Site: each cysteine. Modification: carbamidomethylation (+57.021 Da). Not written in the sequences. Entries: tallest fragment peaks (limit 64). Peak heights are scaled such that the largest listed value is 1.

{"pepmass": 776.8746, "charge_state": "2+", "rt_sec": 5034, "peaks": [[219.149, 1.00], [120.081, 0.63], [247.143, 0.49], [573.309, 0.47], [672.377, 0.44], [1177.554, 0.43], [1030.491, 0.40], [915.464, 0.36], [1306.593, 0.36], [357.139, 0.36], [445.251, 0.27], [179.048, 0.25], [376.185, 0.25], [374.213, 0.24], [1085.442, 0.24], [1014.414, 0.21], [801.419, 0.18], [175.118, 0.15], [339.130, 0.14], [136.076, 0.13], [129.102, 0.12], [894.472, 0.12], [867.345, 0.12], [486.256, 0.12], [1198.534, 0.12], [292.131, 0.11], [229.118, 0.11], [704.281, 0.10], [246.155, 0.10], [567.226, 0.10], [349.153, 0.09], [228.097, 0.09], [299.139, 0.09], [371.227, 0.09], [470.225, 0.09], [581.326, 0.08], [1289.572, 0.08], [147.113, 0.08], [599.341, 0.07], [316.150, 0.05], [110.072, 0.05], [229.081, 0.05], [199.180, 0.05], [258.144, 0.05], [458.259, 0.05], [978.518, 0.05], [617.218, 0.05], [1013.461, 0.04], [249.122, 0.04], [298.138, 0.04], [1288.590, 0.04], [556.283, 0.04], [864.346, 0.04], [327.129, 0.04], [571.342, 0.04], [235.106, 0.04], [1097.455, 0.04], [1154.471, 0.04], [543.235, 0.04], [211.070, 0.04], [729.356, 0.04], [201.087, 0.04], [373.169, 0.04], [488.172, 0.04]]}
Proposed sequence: FVEFDNEVQAGAAR
Probability: 0.99
Modifications: none; Molecular formula: C68H101N19O23; Theoretical neutral mass: 1551.7318 Da; Error: +1.9 ppm; Bond coverage: 11 of 13; From protein: U1 small nuclear ribonucleoprotein A (SNRPA, P09012); Protein positions: 248-261; Taxon: Homo sapiens; Precursor neutral mass: 1551.735 Da; Order not shown by the fragments: F1-V2, G11-A12
Assigned peaks: 175.118 y_1; 246.155 y_2; 374.213 y_4; 445.251 y_5; 573.309 y_6; 672.377 y_7; 801.419 y_8; 915.464 y_9; 1030.491 y_10; 1177.554 y_11; 1306.593 y_12; 247.143 b_2; 376.185 b_3; 556.283 y_6-NH3; 1013.461 y_10-NH3; 1288.590 y_12-H2O; 864.346 b_7-NH3; 1289.572 b_12-H2O; 219.149 a_2; 229.118 int(VE); 120.081 immonium F

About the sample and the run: The sample was taken from Homo sapiens. Sample conditions: strain: K562; treatment: none (nuclear proteome); extract: nuclear extract, FASP digest; method: label-free, SAX fractionation; fraction: SAX pH 6. Acquired with HCD fragmentation.